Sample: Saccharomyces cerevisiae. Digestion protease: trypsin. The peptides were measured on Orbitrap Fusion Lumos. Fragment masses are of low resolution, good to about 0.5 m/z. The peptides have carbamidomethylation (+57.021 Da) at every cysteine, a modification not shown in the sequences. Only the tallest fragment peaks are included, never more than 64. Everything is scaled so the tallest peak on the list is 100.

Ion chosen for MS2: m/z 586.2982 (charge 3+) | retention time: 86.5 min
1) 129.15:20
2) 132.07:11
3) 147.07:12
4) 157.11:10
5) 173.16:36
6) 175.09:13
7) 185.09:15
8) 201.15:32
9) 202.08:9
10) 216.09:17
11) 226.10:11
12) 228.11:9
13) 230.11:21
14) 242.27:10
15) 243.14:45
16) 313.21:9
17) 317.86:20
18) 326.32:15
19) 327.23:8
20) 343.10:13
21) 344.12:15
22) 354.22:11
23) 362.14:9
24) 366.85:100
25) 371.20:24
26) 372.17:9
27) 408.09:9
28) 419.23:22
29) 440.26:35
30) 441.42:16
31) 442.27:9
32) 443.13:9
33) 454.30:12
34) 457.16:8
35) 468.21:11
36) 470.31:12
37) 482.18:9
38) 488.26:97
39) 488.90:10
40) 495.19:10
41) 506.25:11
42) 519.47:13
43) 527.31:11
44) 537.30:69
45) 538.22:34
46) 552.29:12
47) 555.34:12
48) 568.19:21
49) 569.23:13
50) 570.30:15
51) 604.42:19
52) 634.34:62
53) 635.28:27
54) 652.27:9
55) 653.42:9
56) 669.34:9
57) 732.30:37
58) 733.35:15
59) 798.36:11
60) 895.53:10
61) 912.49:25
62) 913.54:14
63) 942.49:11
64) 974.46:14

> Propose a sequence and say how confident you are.
DNLKPTENLPPS(ph)PVR, probability 99%

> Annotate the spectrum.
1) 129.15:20 ?
2) 132.07:11 ?
3) 147.07:12 ?
4) 157.11:10 y1-18
5) 173.16:36 ?
6) 175.09:13 y1
7) 185.09:15 ?
8) 201.15:32 ?
9) 202.08:9 ?
10) 216.09:17 ?
11) 226.10:11 ?
12) 228.11:9 ?
13) 230.11:21 b2
14) 242.27:10 ?
15) 243.14:45 ?
16) 313.21:9 ?
17) 317.86:20 ?
18) 326.32:15 ?
19) 327.23:8 ?
20) 343.10:13 b3
21) 344.12:15 ?
22) 354.22:11 y3-17
23) 362.14:9 ?
24) 366.85:100 y6^2+
25) 371.20:24 y3
26) 372.17:9 y3 isotope
27) 408.09:9 ?
28) 419.23:22 ?
29) 440.26:35 y4-98
30) 441.42:16 ?
31) 442.27:9 ?
32) 443.13:9 ?
33) 454.30:12 ?
34) 457.16:8 b8^2+
35) 468.21:11 ?
36) 470.31:12 ?
37) 482.18:9 ?
38) 488.26:97 ?
39) 488.90:10 ?
40) 495.19:10 ?
41) 506.25:11 ?
42) 519.47:13 ?
43) 527.31:11 ?
44) 537.30:69 y5-98
45) 538.22:34 y4
46) 552.29:12 ?
47) 555.34:12 ?
48) 568.19:21 b5
49) 569.23:13 ?
50) 570.30:15 ?
51) 604.42:19 ?
52) 634.34:62 y6-98
53) 635.28:27 y5
54) 652.27:9 b6-17
55) 653.42:9 ?
56) 669.34:9 b6
57) 732.30:37 y6
58) 733.35:15 y6 isotope
59) 798.36:11 b7
60) 895.53:10 ?
61) 912.49:25 b8
62) 913.54:14 b8 isotope
63) 942.49:11 ?
64) 974.46:14 ?

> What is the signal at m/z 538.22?
That peak, m/z 538.22, is y4: the last 4 residues (SPVR), charge 1+.

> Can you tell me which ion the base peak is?
The identity of the m/z 366.85 peak is y6^2+: the last 6 residues (PPSPVR), charge 2+.